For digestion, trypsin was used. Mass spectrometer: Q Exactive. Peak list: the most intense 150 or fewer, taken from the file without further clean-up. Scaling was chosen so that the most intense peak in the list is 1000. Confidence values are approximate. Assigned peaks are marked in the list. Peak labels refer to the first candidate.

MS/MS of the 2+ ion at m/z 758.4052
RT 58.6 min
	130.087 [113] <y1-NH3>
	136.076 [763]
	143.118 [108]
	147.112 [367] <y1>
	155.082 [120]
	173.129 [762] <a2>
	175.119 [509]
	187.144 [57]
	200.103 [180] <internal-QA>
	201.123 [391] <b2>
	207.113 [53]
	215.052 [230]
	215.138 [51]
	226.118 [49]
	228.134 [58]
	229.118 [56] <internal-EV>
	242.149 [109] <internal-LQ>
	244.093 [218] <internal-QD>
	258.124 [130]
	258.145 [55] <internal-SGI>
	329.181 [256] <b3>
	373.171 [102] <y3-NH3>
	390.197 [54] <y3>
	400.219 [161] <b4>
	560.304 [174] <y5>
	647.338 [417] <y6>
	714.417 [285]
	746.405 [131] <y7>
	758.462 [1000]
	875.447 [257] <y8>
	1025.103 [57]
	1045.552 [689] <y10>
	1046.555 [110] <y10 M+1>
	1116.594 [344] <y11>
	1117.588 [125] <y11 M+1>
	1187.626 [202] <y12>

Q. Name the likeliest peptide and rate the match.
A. {"SLQAAGLEVSGIQDK": 0.99}

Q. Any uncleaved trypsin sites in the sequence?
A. None present.

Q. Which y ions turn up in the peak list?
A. y1, y3, y5, y6, y7, y8, y10, y11 and y12.